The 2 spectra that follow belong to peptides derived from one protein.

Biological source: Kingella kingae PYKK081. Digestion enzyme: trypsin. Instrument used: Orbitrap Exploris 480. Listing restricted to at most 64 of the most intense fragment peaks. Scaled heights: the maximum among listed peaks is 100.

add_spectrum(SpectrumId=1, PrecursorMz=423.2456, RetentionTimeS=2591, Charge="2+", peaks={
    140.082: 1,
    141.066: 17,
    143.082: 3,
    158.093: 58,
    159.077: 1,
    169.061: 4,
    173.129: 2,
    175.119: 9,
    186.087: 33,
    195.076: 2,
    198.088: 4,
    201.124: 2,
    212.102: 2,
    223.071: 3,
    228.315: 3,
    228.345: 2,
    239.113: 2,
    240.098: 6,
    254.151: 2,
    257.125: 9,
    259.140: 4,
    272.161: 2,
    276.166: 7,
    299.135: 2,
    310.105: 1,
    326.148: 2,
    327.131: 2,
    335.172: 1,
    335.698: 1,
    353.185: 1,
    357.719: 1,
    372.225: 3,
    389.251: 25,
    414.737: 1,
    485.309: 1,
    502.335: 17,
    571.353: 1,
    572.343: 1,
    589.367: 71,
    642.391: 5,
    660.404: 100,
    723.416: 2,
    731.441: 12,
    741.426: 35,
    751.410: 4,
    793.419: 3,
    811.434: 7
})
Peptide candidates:
* NAASLLTR, 0.99
Ions assigned: [(660.404, "y6"), (589.367, "y5"), (158.093, "a2"), (186.087, "b2"), (389.251, "y3"), (141.066, "int AS-H2O"), (502.335, "y4"), (731.441, "y7"), (257.125, "b3"), (175.119, "y1"), (276.166, "y2"), (240.098, "b3-NH3"), (642.391, "y6-H2O"), (259.140, "y2-NH3"), (169.061, "b2-NH3"), (372.225, "y3-NH3"), (143.082, "int AA"), (239.113, "b3-H2O"), (327.131, "b4-NH3"), (254.151, "int ASL-H2O"), (173.129, "int SL-CO"), (272.161, "int ASL"), (201.124, "int SL"), (326.148, "b4-H2O"), (159.077, "int AS"), (414.737, "parent-NH3++"), (485.309, "y4-NH3"), (571.353, "y5-H2O"), (572.343, "y5-NH3")]

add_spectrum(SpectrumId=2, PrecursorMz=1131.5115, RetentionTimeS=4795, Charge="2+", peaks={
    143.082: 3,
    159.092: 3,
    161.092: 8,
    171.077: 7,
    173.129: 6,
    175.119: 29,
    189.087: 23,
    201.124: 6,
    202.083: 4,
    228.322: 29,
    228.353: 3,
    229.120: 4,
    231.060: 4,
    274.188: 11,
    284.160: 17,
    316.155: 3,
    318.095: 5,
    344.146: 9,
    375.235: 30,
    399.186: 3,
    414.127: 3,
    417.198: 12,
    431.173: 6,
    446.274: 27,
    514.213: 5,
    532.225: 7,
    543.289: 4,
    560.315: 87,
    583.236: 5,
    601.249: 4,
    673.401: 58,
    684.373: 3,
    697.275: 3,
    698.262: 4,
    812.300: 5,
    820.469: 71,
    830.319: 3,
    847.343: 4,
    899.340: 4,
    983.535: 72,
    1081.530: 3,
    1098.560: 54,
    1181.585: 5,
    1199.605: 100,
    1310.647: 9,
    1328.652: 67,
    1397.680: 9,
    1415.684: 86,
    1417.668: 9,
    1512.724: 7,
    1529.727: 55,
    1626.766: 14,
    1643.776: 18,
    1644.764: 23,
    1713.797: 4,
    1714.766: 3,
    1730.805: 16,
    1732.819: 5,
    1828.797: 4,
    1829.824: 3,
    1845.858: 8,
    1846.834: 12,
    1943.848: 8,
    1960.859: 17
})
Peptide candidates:
* TSIDDSNNSETDYFINATVR, 0.99
Ions assigned: [(1199.605, "y10"), (560.315, "y5"), (1415.684, "y12"), (983.535, "y8"), (820.469, "y7"), (1328.652, "y11"), (673.401, "y6"), (1529.727, "y13"), (1098.560, "y9"), (375.235, "y3"), (175.119, "y1"), (446.274, "y4"), (189.087, "b2"), (1643.776, "y14"), (1960.859, "y17"), (284.160, "b3-H2O"), (1730.805, "y15"), (417.198, "b4"), (274.188, "y2"), (1397.680, "y12-H2O"), (1310.647, "y11-H2O"), (344.146, "int IDD"), (161.092, "a2"), (532.225, "b5"), (171.077, "b2-H2O"), (173.129, "int SI-CO"), (201.124, "int SI"), (318.095, "int DDS"), (514.213, "b5-H2O"), (601.249, "b6-H2O"), (202.083, "int SN"), (847.343, "b8"), (231.060, "int DD"), (543.289, "y5-NH3"), (1828.797, "y16-NH3"), (229.120, "int ID"), (399.186, "b4-H2O"), (1081.530, "y9-NH3"), (830.319, "b8-NH3")]

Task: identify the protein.
Tfp pilus assembly protein PilW (NCTC10529_01295, A0AAX2J5G7).

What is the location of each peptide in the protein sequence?
NAASLLTR (57-64), TSIDDSNNSETDYFINATVR (323-342).

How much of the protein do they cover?
28 of 354 amino acid residues (8%).